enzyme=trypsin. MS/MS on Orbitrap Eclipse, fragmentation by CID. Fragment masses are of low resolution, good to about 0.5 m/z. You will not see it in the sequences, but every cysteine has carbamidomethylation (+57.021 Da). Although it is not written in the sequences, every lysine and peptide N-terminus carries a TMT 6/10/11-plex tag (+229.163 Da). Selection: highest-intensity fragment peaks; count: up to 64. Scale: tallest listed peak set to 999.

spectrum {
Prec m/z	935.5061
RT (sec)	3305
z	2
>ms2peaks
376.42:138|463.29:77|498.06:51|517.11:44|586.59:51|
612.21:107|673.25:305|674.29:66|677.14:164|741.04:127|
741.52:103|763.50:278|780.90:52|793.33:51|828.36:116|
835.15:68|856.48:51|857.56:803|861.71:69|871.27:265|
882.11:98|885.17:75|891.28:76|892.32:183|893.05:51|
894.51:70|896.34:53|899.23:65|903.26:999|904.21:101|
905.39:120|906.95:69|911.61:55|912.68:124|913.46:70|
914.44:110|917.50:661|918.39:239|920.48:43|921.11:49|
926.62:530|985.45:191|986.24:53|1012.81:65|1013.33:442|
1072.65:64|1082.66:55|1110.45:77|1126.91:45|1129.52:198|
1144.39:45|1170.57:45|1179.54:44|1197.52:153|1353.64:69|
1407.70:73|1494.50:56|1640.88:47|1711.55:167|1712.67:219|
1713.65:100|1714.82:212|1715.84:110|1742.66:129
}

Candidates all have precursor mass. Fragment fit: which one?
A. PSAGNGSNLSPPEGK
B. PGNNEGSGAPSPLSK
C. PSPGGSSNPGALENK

Best fit: B
How many b and y ions does each candidate match? 3 for A, 16 for B and 3 for C.

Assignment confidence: 0.99
Identified fragments:
ion	m/z
y1	376.42
y2	463.29
b3	498.06
b4	612.21
y4	673.25
y4 13C	674.29
b5	741.04
y14-H2O(2+)	763.50
y6	857.56
b7	885.17
precursor-H2O(2+)	926.62
y8	985.45
b9	1013.33
y9	1072.65
b10	1110.45
y10	1129.52
b11-H2O	1179.54
b11	1197.52
b13	1407.70
b14	1494.50